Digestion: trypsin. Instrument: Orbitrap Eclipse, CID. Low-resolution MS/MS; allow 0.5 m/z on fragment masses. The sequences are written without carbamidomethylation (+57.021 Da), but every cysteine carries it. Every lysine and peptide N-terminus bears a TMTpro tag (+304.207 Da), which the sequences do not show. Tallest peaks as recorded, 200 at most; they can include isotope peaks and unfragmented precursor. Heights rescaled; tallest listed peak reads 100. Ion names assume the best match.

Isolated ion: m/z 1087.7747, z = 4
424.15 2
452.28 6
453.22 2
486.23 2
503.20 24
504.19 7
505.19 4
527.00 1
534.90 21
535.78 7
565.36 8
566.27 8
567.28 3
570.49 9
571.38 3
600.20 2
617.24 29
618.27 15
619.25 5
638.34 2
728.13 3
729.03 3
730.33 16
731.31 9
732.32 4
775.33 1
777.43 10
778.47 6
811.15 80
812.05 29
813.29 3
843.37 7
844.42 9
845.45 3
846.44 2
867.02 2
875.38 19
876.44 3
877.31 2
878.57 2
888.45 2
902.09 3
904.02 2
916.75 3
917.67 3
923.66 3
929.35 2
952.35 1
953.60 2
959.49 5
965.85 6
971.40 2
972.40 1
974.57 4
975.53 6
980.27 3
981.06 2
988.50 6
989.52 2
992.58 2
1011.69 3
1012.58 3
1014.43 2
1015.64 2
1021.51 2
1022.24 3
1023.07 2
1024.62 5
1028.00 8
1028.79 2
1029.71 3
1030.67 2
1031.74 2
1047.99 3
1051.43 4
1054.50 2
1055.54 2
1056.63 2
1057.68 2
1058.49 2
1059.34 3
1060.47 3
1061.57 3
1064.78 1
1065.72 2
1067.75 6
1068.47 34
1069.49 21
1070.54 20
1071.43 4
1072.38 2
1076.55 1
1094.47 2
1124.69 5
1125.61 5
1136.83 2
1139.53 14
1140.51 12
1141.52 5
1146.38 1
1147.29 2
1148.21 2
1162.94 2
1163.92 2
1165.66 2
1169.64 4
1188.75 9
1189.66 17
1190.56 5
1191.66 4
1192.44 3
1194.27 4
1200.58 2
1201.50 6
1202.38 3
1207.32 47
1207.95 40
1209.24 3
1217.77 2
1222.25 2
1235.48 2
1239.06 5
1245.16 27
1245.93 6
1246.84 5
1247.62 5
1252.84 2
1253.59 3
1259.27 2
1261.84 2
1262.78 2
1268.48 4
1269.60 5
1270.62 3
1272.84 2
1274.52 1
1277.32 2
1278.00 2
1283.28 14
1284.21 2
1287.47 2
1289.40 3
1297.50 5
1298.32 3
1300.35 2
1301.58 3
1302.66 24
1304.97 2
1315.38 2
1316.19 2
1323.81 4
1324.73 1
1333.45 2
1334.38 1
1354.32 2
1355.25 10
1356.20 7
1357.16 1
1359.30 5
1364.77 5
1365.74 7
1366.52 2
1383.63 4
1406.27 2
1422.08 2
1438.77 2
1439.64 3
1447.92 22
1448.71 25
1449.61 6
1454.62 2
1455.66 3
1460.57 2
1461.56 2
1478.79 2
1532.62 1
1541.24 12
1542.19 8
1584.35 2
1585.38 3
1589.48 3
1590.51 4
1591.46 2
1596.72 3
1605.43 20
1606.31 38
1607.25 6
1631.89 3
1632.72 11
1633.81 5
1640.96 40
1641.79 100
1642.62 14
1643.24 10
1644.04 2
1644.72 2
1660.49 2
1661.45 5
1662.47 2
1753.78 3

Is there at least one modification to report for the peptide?
No modification to report.

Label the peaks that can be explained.
503.20 (y4), 617.24 (y5), 730.33 (y6), 843.37 (y7), 1068.47 (y9), 534.90 (y9²⁺), 1139.53 (y10), 570.49 (y10²⁺), 1454.62 (y12), 452.28 (b1), 565.36 (b2), 777.43 (b4), 988.50 (b6), 811.15 (b9²⁺), 1447.92 (b20²⁺), 1605.43 (b22²⁺), 1640.96 (b23²⁺), 453.22 (b1 iso1), 504.19 (y4 iso1), 618.27 (y5 iso1), 731.31 (y6 iso1), 778.47 (b4 iso1), 989.52 (b6 iso1), 1069.49 (y9 iso1), 1140.51 (y10 iso1)

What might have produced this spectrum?
FIPDPNAEKPDDWNEDTDGEWEAPQILNPACR (0.99)

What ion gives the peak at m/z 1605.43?
The peak at m/z 1605.43 comes from b22²⁺, that is, the first 22 residues (FIPDPNAEKPDDWNEDTDGEWE), charge 2+.

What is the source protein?
Calmegin (CLGN, O14967), residues 321 to 352.

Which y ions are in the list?
y4, y5, y6, y7, y9, y10 and y12.

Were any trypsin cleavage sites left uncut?
None were missed.